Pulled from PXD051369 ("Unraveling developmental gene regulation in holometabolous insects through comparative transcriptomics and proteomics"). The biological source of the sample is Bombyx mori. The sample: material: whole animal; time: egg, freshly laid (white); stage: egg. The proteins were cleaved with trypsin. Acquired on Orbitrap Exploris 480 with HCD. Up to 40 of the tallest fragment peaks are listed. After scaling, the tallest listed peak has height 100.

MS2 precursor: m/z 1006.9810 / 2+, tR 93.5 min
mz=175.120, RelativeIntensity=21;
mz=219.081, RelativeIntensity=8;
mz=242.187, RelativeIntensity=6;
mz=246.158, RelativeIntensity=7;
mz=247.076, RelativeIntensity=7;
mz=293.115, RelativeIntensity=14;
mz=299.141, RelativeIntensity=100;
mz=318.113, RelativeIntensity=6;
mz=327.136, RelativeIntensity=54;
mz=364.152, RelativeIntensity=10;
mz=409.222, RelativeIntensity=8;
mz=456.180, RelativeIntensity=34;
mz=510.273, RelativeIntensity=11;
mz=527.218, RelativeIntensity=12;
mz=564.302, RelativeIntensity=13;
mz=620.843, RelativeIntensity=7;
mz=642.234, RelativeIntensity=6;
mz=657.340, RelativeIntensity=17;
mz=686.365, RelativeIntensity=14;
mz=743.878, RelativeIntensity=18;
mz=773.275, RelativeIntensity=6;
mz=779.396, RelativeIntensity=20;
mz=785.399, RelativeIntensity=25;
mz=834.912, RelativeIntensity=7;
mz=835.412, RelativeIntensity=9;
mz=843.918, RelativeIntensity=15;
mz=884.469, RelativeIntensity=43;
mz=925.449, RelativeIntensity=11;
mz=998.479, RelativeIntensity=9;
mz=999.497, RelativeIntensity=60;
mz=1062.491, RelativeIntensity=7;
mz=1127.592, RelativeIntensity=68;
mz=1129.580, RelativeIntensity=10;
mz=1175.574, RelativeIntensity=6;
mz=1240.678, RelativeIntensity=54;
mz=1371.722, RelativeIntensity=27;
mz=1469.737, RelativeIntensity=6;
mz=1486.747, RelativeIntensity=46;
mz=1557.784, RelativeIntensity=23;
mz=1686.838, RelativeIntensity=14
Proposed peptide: YYEAN[Deamidated]MIKDVQFTYAR - very strong
Modifications: deamidation on N5; Calculated monoisotopic mass: 2011.9350 Da; Explained intensity: 94%; Bond coverage: 15 of 15; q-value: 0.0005; Source protein: Vitellogenin (A0A8R2M827); Protein positions: 972-987; Organism: Bombyx mori; Neutral mass: 2011.947 Da
Ion assignments: a2 = 299.14, y9 = 1127.59, y8 = 999.50, b2 = 327.14, y10 = 1240.68, y12 = 1486.75, y7 = 884.47, b3 = 456.18, y11 = 1371.72, y6 = 785.40, y13 = 1557.78, y1 = 175.12, y13^2 = 779.40, y12^2 = 743.88, y5 = 657.34, y14^2 = 843.92, internal-YE = 293.12, y11^2 = 686.37, y14 = 1686.84, y9^2 = 564.30, b4 = 527.22, y4 = 510.27, y15^2 = 925.45, internal-YEA = 364.15, y14-18^2 M+1 = 835.41, y3 = 409.22, internal-N[Deamidated]M-28 = 219.08, y10^2 = 620.84, y2 = 246.16, y14-18^2 = 834.91, internal-N[Deamidated]M = 247.08, internal-AN[Deamidated]M = 318.11, internal-IK = 242.19